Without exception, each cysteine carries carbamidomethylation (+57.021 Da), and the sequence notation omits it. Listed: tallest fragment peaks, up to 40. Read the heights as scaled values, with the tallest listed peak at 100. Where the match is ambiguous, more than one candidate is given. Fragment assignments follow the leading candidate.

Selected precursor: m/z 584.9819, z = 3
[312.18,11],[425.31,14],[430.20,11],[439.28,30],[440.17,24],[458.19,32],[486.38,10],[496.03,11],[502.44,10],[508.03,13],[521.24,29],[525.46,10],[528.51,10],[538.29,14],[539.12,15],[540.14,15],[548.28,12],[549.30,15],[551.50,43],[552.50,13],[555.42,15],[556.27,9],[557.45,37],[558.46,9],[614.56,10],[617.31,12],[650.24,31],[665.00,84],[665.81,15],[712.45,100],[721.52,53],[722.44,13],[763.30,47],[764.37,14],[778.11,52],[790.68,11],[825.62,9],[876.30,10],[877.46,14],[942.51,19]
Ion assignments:
| m/z | ion |
|---|---|
| 665.00 | y11++ |
| 721.52 | y12++ |
| 778.11 | y13++ |
| 763.30 | y6 |
| 551.50 | y14+++ |
| 650.24 | y5 |
| 521.24 | y4 |
| 877.46 | b8 |
| 425.31 | b4 |
| 764.37 | y6 isotope |
| 617.31 | b11++ |
| 496.03 | b9++ |
| 312.18 | b3 |
| 876.30 | y7 |
| 614.56 | y10++ |
Peptide call: TPLITITHILEGECR
Conf.: 0.99
Other candidates: nothing close
Modifications: only the fixed ones
Calculated monoisotopic mass: 1751.9240 Da
Error: -0.1 ppm
Backbone bonds with an ion: 9 of 14
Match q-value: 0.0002
Protein: Uncharacterized protein (TCDM_05355, V5BJ36)
Residues: 66-80
Neutral mass: 1751.924 Da
Residues the ladder does not order: I6-H8, G12-R15

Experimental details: Origin (species): Trypanosoma cruzi Dm28c. The sample: strain: Dm28c; genotype: wild type. Proteolysis was carried out with trypsin. Run on LTQ Orbitrap XL ETD. Fragment m/z values are accurate only to about 0.5.